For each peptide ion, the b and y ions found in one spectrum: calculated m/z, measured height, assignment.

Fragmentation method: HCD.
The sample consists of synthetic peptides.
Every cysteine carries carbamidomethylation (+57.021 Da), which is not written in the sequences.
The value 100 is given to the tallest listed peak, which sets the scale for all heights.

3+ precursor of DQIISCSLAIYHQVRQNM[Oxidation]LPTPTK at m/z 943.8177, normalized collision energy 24
244.0928 : 100 [b2+]
345.2133 : 4 [y3+]
357.1768 : 67 [b3+]
470.2609 : 17 [b4+]
557.2930 : 5 [b5+]
650.8557 : 4 [y11++]
714.8850 : 5 [y12++]
783.4145 : 6 [y13++]
864.9462 : 16 [y14++]
917.4761 : 5 [y8+]
921.4882 : 8 [y15++]
956.9885 : 19 [b16++]
957.0067 : 19 [y16++]
988.4768 : 4 [b9+]
1013.5488 : 8 [y17++]
1057.0648 : 12 [y18++]
1137.0801 : 18 [y19++]
1180.5961 : 99 [y20++]
1237.1382 : 59 [y21++]
1293.6802 : 15 [y22++]

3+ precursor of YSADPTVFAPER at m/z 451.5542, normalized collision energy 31
175.1190 : 60 [y1+]
251.1026 : 22 [b2+]
401.2143 : 55 [y3+]
458.7480 : 9 [y8++]
472.2514 : 36 [y4+]
516.2615 : 28 [y9++]
551.7800 : 42 [y10++]
595.2960 : 100 [y11++]
619.3198 : 78 [y5+]
718.3882 : 50 [y6+]
1031.5156 : 8 [y9+]

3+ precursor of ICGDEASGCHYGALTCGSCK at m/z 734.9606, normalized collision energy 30
147.1128 : 8 [y1+]
274.1220 : 39 [b2+]
307.1435 : 15 [y2+]
331.1435 : 5 [b3+]
394.1755 : 9 [y3+]
446.1704 : 5 [b4+]
451.1969 : 13 [y4+]
544.2002 : 3 [b10++]
611.2276 : 14 [y5+]
627.2737 : 9 [y11++]
707.2891 : 3 [y12++]
712.2753 : 19 [y6+]
733.2821 : 3 [b7+]
779.3158 : 25 [y14++]
814.8344 : 23 [y15++]
825.3593 : 13 [y7+]
879.3557 : 18 [y16++]
896.3964 : 8 [y8+]
936.8691 : 15 [y17++]
953.4179 : 35 [y9+]
965.3798 : 100 [y18++]
1045.3951 : 38 [y19++]
1116.4812 : 21 [y10+]
1253.5402 : 6 [y11+]
1470.5923 : 3 [y13+]

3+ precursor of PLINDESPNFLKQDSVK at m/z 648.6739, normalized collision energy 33
147.1128 : 30 [y1+]
211.1441 : 100 [b2+]
246.1812 : 8 [y2+]
324.2282 : 10 [b3+]
333.2133 : 19 [y3+]
352.7005 : 1 [y6++]
409.2425 : 1 [y7++]
438.2711 : 7 [b4+]
448.2402 : 9 [y4+]
482.7767 : 5 [y8++]
539.7982 : 4 [y9++]
553.2980 : 12 [b5+]
576.2988 : 26 [y5+]
588.3246 : 40 [y10++]
631.8406 : 22 [y11++]
682.3406 : 7 [b6+]
696.3619 : 14 [y12++]
704.3937 : 37 [y6+]
748.8908 : 1 [b13++]
753.8754 : 14 [y13++]
769.3727 : 13 [b7+]
806.4043 : 3 [b14++]
810.8969 : 49 [y14++]
817.4778 : 27 [y7+]
849.9203 : 1 [b15++]
867.4388 : 40 [y15++]
923.9809 : 12 [y16++]
964.5462 : 15 [y8+]
980.4683 : 10 [b9+]
1078.5891 : 10 [y9+]
1127.5367 : 3 [b10+]
1175.6418 : 46 [y10+]
1262.6740 : 16 [y11+]
1391.7166 : 3 [y12+]
1506.7434 : 4 [y13+]
1620.7864 : 1 [y14+]

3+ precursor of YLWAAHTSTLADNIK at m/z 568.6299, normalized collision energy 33
147.1128 : 32 [y1+]
245.1370 : 1 [y4++]
260.1969 : 13 [y2+]
277.1547 : 37 [b2+]
280.6556 : 1 [y5++]
337.1976 : 1 [y6++]
374.2398 : 21 [y3+]
422.2110 : 1 [b7++]
463.2340 : 3 [b3+]
489.2667 : 13 [y4+]
534.2711 : 3 [b4+]
550.2908 : 47 [y10++]
560.3038 : 25 [y5+]
585.8093 : 28 [y11++]
605.3082 : 1 [b5+]
608.3115 : 1 [b11++]
621.3279 : 40 [y12++]
673.3879 : 12 [y6+]
714.3675 : 100 [y13++]
742.3671 : 1 [b6+]
770.9095 : 17 [y14++]
774.4356 : 13 [y7+]
779.3884 : 1 [b14++]
861.4677 : 30 [y8+]
962.5153 : 43 [y9+]
1099.5742 : 11 [y10+]
1170.6113 : 8 [y11+]
1241.6484 : 3 [y12+]

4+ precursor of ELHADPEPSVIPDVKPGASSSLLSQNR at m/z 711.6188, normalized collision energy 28
175.1190 : 1 [y1+]
226.1186 : 1 [b4++]
252.6299 : 1 [y4++]
289.1619 : 2 [y2+]
309.1719 : 2 [y5++]
332.1585 : 1 [b6++]
365.7140 : 1 [y6++]
380.1928 : 2 [b3+]
396.6798 : 2 [b7++]
409.2299 : 1 [y7++]
417.2205 : 4 [y3+]
445.2061 : 3 [b8++]
451.2299 : 2 [b4+]
452.7460 : 1 [y8++]
488.7222 : 5 [b9++]
504.2525 : 19 [y4+]
520.2776 : 3 [y15+++]
538.2563 : 12 [b10++]
552.6285 : 21 [y16+++]
566.2569 : 8 [b5+]
590.3232 : 4 [y17+++]
594.7984 : 5 [b11++]
608.8177 : 4 [y12++]
617.3365 : 14 [y5+]
647.3302 : 1 [b19+++]
663.3097 : 1 [b6+]
672.8651 : 4 [y13++]
684.7076 : 5 [y20+++]
722.3994 : 14 [y14++]
730.4206 : 2 [y6+]
779.9128 : 3 [y15++]
792.3522 : 19 [b7+]
817.4526 : 2 [y7+]
828.4392 : 100 [y16++]
884.9813 : 10 [y17++]
904.4847 : 1 [y8+]
905.4751 : 1 [y26+++]
934.5154 : 2 [y18++]
976.4371 : 6 [b9+]
978.0314 : 2 [y19++]
991.5167 : 1 [y9+]
1026.5579 : 2 [y20++]
1075.5055 : 21 [b10+]
1114.0657 : 1 [b22++]
1119.5753 : 1 [y11+]
1188.5895 : 7 [b11+]
1216.6281 : 15 [y12+]
1344.7230 : 1 [y13+]

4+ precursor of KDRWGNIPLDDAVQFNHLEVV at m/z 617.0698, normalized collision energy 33
118.0863 : 100 [y1+]
217.1547 : 42 [y2+]
244.1292 : 6 [b2+]
379.1906 : 6 [b6++]
400.2303 : 2 [b3+]
435.7327 : 42 [b7++]
461.2335 : 1 [b12+++]
484.2591 : 28 [b8++]
540.8011 : 23 [b9++]
596.3402 : 5 [y5+]
598.3146 : 25 [b10++]
643.3311 : 4 [b5+]
655.8280 : 54 [b11++]
669.6659 : 25 [b17+++]
691.3466 : 79 [b12++]
707.3606 : 11 [b18+++]
710.3832 : 6 [y6+]
740.8808 : 23 [b13++]
741.3833 : 27 [y19+++]
750.3748 : 34 [b19+++]
757.3740 : 11 [b6+]
804.9101 : 8 [b14++]
857.4516 : 6 [y7+]
870.4581 : 39 [b7+]
878.4443 : 5 [b15++]
935.4658 : 12 [b16++]
940.4811 : 3 [y17++]
967.5108 : 6 [b8+]
985.5101 : 7 [y8+]
1003.9952 : 7 [b17++]
1060.5372 : 3 [b18++]
1080.5948 : 2 [b9+]
1125.0586 : 9 [b19++]
1381.6859 : 3 [b12+]

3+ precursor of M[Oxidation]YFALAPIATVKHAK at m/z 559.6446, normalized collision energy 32
147.1128 : 88 [y1+]
218.1499 : 10 [y2+]
311.1060 : 32 [b2+]
355.2088 : 19 [y3+]
377.7321 : 12 [y7++]
458.1744 : 25 [b3+]
482.8005 : 100 [y9++]
483.3038 : 38 [y4+]
518.3191 : 39 [y10++]
574.8611 : 20 [y11++]
582.3722 : 13 [y5+]
610.3797 : 31 [y12++]
683.4199 : 28 [y6+]
683.9139 : 19 [y13++]
713.3327 : 21 [b6+]
754.4570 : 59 [y7+]
867.5411 : 11 [y8+]
964.5938 : 57 [y9+]

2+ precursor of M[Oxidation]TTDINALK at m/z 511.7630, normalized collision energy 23
147.1128 : 26 [y1+]
249.0903 : 81 [b2+]
260.1969 : 15 [y2+]
331.2340 : 12 [y3+]
337.1976 : 1 [y6++]
350.1380 : 6 [b3+]
387.7214 : 6 [y7++]
438.2453 : 1 [y8++]
445.2769 : 29 [y4+]
465.1650 : 9 [b4+]
558.3610 : 20 [y5+]
578.2490 : 4 [b5+]
673.3879 : 38 [y6+]
692.2920 : 2 [b6+]
763.3291 : 6 [b7+]
774.4356 : 100 [y7+]
875.4833 : 21 [y8+]

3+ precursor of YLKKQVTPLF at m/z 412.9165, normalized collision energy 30
166.0863 : 100 [y1+]
277.1547 : 10 [b2+]
279.1703 : 2 [y2+]
431.2633 : 8 [b7++]
479.7896 : 8 [b8++]
536.3317 : 3 [b9++]
661.4032 : 4 [b5+]
760.4716 : 3 [b6+]
861.5193 : 6 [b7+]

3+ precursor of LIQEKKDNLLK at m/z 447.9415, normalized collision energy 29
147.1128 : 28 [y1+]
227.1754 : 17 [b2+]
260.1969 : 13 [y2+]
355.2340 : 2 [b3+]
365.7265 : 2 [y6++]
373.2809 : 2 [y3+]
429.7740 : 12 [y7++]
484.2766 : 1 [b4+]
487.3239 : 10 [y4+]
494.2953 : 10 [y8++]
541.8138 : 8 [b9++]
558.3246 : 72 [y9++]
598.3559 : 2 [b10++]
602.3508 : 12 [y5+]
614.8666 : 100 [y10++]
730.4457 : 17 [y6+]
858.5407 : 13 [y7+]
969.5364 : 9 [b8+]
987.5833 : 12 [y8+]
1082.6205 : 4 [b9+]